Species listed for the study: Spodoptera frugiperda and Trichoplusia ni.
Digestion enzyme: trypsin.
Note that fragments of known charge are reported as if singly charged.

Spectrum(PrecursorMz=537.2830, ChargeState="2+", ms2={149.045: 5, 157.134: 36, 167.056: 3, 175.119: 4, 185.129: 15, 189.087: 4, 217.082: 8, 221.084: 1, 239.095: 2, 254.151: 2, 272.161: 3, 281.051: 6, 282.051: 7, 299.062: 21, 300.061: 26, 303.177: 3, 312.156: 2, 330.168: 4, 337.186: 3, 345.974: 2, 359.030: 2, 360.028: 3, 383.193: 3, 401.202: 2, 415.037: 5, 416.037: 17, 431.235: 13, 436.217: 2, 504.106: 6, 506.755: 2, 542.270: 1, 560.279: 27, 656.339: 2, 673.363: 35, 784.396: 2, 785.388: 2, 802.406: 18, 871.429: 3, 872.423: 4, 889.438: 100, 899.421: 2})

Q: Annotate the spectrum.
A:
y1	175.119
y2	303.177
y3	431.235
y4	560.279
y5	673.363
y5++	337.186
y6	802.406
y7	889.438
b2	185.129
b3	272.161
b4	401.202
y4-H2O	542.270
y5-NH3	656.339
y6-H2O	784.396
y7-H2O	871.429
y7-H2O++	436.217
b3-H2O	254.151
b4-H2O	383.193
a2	157.134
SE-CO internal	189.087
SE internal	217.082
LSE-H2O internal	312.156
LSE internal	330.168

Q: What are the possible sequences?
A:
#1 ALSELEQQR | very strong, 99%